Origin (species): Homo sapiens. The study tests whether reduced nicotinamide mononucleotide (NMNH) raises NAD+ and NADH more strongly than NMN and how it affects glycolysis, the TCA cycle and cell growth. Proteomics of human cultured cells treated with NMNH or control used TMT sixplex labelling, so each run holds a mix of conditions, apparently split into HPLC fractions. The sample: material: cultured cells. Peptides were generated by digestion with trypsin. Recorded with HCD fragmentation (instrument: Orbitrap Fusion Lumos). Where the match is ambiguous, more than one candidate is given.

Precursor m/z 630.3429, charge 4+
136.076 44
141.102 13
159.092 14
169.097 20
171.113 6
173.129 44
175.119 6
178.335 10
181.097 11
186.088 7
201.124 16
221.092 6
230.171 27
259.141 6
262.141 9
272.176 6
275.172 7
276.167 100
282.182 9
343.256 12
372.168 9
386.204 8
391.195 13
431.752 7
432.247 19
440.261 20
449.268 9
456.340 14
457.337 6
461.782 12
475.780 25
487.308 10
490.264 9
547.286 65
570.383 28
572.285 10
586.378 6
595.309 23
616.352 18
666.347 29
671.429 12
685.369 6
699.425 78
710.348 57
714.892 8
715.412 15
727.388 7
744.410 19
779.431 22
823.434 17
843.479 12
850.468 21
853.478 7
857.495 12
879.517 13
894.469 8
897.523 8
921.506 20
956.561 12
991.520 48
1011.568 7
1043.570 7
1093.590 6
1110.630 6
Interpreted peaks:
276.167,y2
547.286,y5
710.348,y6
991.520,y9
173.129,a2
136.076,immonium Y
230.171,cleaved tag
169.097,internal PA
744.410,internal QEEK[+229.1629]
616.352,internal EEK[+229.1629]
823.434,y7
201.124,b2
159.092,immonium W
391.195,y3
141.102,internal PA-CO
572.285,b5
487.308,internal EK[+229.1629]
490.264,y4
372.168,internal GQW
282.182,internal PAI
894.469,y8
386.204,b4
714.892,b10 2+
853.478,y13 2+
186.088,internal GQ
175.119,y1
685.369,b6
457.337,internal K[+229.1629]V
586.378,internal EK[+229.1629]V
259.141,y2-NH3
221.092,internal YG
171.113,internal LG
Interpretation: SLGQWLQEEK[+229.1629]VPAIYGVDTR
Estimated confidence: 99%
Not ruled out: none close
Modifications: a TMT 6/10/11-plex tag on K10
Elemental formula: C111[13C]4H181N28[15N]O34
Monoisotopic mass: 2517.3430 Da
Backbone bonds with an ion: 15 of 19
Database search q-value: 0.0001
From protein: Carbamoyl-phosphate synthase [ammonia], mitochondrial (CPS1, P31327)
Location: 148-167
Measured neutral mass: 2517.342 Da